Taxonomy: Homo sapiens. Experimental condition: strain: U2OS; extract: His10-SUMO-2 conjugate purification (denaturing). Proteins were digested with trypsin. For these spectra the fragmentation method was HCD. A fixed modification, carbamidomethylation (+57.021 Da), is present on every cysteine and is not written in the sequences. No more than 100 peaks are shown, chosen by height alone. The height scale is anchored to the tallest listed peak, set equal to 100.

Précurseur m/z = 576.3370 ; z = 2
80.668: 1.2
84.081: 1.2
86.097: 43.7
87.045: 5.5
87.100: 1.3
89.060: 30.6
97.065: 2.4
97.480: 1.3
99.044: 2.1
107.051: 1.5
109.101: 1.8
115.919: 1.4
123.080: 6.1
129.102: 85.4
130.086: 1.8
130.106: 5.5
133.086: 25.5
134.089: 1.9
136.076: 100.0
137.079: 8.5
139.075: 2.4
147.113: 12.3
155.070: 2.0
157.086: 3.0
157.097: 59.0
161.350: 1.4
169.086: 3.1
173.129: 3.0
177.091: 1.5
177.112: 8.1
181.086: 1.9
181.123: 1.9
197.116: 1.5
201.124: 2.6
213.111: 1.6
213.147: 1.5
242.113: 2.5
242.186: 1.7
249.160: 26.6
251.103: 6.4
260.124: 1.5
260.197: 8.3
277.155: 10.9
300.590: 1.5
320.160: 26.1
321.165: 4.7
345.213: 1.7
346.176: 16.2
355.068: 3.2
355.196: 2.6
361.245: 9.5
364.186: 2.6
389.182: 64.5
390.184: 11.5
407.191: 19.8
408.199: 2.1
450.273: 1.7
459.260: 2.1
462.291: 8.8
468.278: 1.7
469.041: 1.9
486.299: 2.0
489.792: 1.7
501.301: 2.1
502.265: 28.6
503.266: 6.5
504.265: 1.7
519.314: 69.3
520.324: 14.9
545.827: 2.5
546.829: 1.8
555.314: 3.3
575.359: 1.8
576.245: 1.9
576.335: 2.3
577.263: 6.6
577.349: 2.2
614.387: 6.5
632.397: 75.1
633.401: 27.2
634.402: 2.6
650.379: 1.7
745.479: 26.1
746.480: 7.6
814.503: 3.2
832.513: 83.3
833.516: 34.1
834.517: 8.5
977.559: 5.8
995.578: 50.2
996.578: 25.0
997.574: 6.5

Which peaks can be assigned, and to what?
immonium K-NH3 = 84.081 | immonium L/I = 86.097 | immonium L/I iso1 = 87.100 | a1 = 129.102 | y1-NH3 = 130.086 | a1 iso1 = 130.106 | immonium Y = 136.076 | immonium Y iso1 = 137.079 | y1 = 147.113 | b1 = 157.097 | internal SI-CO = 173.129 | internal SI = 201.124 | internal GTT-H2O = 242.113 | y2-H2O = 242.186 | internal YS = 251.103 | internal GTT = 260.124 | y2 = 260.197 | b2 = 320.160 | b2 iso1 = 321.165 | internal YSI-H2O = 346.176 | y3 = 361.245 | internal YSI = 364.186 | b3-H2O = 389.182 | b3-H2O iso1 = 390.184 | b3 = 407.191 | y4 = 462.291 | y5-H2O = 501.301 | b4-H2O = 502.265 | b4-H2O iso1 = 503.266 | b4-H2O iso2 = 504.265 | y5 = 519.314 | p++ = 576.335 | y6-H2O = 614.387 | y6 = 632.397 | y6 iso1 = 633.401 | y6 iso2 = 634.402 | y7 = 745.479 | y7 iso1 = 746.480 | y8-H2O = 814.503 | y8 = 832.513 | y8 iso1 = 833.516 | y8 iso2 = 834.517 | y9-H2O = 977.559 | y9 = 995.578 | y9 iso1 = 996.578 | y9 iso2 = 997.574

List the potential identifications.
(+43.01)-LYSILGTTLK
Certainty: high

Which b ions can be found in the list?
b1, b2 and b3.

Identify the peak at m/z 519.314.
Assignment for m/z 519.314: y5, i.e. the last 5 residues (GTTLK), charge 1+.